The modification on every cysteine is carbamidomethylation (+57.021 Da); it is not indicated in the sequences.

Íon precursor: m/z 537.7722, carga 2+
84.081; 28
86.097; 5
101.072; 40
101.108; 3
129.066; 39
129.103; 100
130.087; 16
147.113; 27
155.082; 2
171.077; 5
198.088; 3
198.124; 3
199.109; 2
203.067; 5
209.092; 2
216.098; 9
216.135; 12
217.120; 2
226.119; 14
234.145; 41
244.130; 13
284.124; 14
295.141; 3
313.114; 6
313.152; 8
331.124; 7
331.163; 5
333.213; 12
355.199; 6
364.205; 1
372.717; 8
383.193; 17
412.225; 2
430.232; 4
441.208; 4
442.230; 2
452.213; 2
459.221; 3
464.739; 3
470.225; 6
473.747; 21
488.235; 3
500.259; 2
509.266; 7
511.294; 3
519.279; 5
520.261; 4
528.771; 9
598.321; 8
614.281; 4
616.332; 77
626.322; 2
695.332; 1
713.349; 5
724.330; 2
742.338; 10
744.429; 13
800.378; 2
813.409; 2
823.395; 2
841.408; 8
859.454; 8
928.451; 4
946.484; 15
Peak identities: y1-H2O+ 129.103, y6+ 616.332, y2+ 234.145, a2+ 101.072, b2+ 129.066, imm K-NH3 84.081, y1+ 147.113, y9++ 473.747, internal PGEV 383.193, y1-NH3+ 130.087, y9+ 946.484, internal PGE 284.124, internal DK 244.130, y7+ 744.429, y3+ 333.213, y2-H2O+ 216.135, b8+ 742.338, parent-H2O++ 528.771, b3+ 216.098, internal SDK-H2O 313.152, y6-H2O+ 598.321, b9+ 841.408, y8+ 859.454, y7++ 372.717, y10++ 509.266, b4+ 331.124, b4-H2O+ 313.114, internal PGEVS 470.225, y5+ 519.279, internal SDK 331.163, internal SD 203.067, b5-H2O+ 441.208, y8++ 430.232, imm K 101.108, b3-H2O+ 198.088, b5+ 459.221, y9-H2O++ 464.739, b8-H2O+ 724.330, a9+ 813.409, b9-H2O+ 823.395, internal PG 155.082, y10-H2O++ 500.259, y2-NH3+ 217.120, y7-NH3++ 364.205
Candidates:
#1 GASDKPGEVSK (highly likely)
PTMs: none
Matched intensity: 89%
Bonds covered: 9 of 10
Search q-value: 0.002
Source protein: Gamma-butyrobetaine dioxygenase (BBOX1, O75936)
Species: Homo sapiens
Observed mass: 1073.530 Da
Termini: one end was not made by the enzyme

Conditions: Source organism: Homo sapiens. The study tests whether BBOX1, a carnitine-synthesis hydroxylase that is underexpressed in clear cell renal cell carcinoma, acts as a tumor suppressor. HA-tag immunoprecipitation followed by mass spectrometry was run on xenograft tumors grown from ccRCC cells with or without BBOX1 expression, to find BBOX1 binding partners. Digestion protease: trypsin. Spectra were acquired by HCD fragmentation; the instrument was Q Exactive HF.